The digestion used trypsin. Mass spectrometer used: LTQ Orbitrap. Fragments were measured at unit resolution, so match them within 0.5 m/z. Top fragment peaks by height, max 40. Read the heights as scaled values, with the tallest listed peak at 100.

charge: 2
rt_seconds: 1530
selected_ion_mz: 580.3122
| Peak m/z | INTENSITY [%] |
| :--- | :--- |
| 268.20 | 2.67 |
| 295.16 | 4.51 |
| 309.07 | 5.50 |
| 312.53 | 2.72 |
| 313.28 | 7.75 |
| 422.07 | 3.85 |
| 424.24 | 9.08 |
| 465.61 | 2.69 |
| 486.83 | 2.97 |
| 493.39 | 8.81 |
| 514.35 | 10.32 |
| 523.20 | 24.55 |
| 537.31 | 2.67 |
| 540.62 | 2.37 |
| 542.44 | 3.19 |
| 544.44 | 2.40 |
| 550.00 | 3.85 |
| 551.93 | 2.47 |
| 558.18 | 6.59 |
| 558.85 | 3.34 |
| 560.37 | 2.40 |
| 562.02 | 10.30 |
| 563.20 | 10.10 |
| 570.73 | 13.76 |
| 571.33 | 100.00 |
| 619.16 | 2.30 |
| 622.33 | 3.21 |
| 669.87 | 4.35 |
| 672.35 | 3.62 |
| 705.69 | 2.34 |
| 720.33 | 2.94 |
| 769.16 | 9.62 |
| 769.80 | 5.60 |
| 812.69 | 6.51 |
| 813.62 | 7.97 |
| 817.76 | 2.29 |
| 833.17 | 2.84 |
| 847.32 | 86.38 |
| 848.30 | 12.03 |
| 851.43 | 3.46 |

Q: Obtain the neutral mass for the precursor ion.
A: Evaluating 2 × (m/z − 1.00728) gives 1158.610 Da.

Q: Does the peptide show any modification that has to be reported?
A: Yes. Mods: a heavy SILAC label on R11.

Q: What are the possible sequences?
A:
  GGPTPQEAIQR[Label:13C(6)], probability 99%

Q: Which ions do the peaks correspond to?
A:
b4-H2O	295.16
y2	309.07
b4	313.28
y7²⁺	424.24
y4	493.39
y9-H2O²⁺	514.35
y9²⁺	523.20
prec-H2O²⁺	571.33
y5	622.33
b8-H2O	720.33
y7	847.32
y7 isotope	848.30
b9	851.43

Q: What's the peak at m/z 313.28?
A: Identity of m/z 313.28: b4 - the first 4 residues (GGPT), charge 1+.

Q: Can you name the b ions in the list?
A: b4 and b9.

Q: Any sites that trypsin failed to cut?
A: None present.

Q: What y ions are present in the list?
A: y2, y4, y5, y7 and y9.